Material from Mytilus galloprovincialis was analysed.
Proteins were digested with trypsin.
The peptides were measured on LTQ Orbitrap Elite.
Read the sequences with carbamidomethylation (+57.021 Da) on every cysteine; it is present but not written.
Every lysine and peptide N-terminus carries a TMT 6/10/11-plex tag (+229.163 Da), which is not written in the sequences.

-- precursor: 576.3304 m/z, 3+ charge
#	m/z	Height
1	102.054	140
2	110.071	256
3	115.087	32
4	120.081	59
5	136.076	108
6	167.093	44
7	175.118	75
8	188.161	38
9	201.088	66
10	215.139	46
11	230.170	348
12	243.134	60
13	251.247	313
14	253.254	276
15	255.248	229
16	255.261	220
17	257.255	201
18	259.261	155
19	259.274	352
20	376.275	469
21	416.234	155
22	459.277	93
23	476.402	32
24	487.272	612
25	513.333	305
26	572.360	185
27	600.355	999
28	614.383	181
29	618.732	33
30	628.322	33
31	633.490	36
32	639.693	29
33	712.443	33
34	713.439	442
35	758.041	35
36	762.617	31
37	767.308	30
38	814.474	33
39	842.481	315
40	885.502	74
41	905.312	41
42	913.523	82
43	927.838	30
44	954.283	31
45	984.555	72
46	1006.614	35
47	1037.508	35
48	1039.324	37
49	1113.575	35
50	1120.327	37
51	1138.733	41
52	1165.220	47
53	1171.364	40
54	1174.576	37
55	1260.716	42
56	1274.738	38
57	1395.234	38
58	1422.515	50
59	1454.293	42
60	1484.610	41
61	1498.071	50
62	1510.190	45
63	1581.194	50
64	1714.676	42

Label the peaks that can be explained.
376.28 [y(1) +K] | 513.33 [y(2) +H] | 614.38 [y(3) +T] | 885.50 [y(6) +AAE] | 416.23 [b(2) +GE] | 487.27 [b(3) +A] | 600.36 [b(4) +I] | 713.44 [b(5) +I] | 842.48 [b(6) +E] | 913.52 [b(7) +A] | 984.56 [b(8) +A] | 459.28 [a(3)] | 572.36 [a(4)] | 201.09 [internal EA] | 215.14 [internal IE-CO] | 243.13 [internal IE] | 102.05 [imm E] | 110.07 [imm H] | 230.17 [cleaved tag]

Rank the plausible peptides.
  GEAIIEAAETHK: very strong

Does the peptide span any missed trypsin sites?
Zero.

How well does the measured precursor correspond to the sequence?
The m/z calculates to 576.3295, so the error is +1.5 ppm.

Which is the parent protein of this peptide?
UspA domain-containing protein (MGAL_10B067044, A0A8B6GA85), residues 110 to 121.

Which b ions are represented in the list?
b2, b3, b4, b5, b6, b7 and b8.